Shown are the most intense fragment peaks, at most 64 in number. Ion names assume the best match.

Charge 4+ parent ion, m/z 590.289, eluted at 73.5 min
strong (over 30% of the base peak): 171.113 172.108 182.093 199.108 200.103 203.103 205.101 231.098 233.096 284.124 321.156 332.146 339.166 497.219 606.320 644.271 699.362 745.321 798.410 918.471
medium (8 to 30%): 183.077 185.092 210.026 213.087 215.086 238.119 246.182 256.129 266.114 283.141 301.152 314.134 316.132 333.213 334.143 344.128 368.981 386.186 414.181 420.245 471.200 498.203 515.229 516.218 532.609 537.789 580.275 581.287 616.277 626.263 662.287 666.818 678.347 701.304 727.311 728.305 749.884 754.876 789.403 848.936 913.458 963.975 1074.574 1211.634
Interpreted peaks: {"171.11": "internal TP-CO", "172.11": "a2", "182.09": "b2-H2O", "183.08": "b2-NH3", "199.11": "internal TP", "200.10": "b2", "203.10": "internal TE-CO", "205.10": "internal TM-CO", "213.09": "internal TE-H2O", "215.09": "internal TM-H2O", "231.10": "internal TE", "233.10": "internal TM", "246.18": "y2", "283.14": "b3-H2O", "284.12": "b3-NH3", "301.15": "b3", "314.13": "internal TET-H2O", "316.13": "internal TMT-H2O", "332.15": "internal TET", "333.21": "y3", "334.14": "internal TMT", "414.18": "b4-H2O", "420.25": "y4", "515.23": "b5-H2O", "516.22": "b5-NH3", "532.61": "y13(3+)", "537.79": "y9(2+)", "580.28": "y5", "606.32": "y10(2+)", "644.27": "b6-H2O", "662.29": "b6", "678.35": "internal PTWHR", "699.36": "y11(2+)", "745.32": "b7-H2O", "749.88": "y12(2+)", "789.40": "y13-H2O(2+)", "798.41": "y13(2+)", "848.94": "y14(2+)", "913.46": "y15(2+)", "918.47": "y8", "963.98": "y16(2+)", "1074.57": "y9", "1211.63": "y10"}
Match: QATMTETPTWHRPLQC[+57.0215]SSVK
Confidence: 0.99
Formula: C100H160N30O32S2; Intensity explained: 76%; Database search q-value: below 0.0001; Source protein: C2H2-type domain-containing protein (LtaPh_2903700, A0A640KKP7); Residues: 138-157; Species: Leishmania tarentolae; Order taken from the database: Q1-A2, P13-Q15, V19-K20

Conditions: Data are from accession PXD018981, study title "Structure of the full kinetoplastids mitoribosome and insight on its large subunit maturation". The study's record names Leishmania tarentolae and Trypanosoma cruzi cruzi. The peptides come from proteins digested with trypsin. The mass spectrometer was Q Exactive.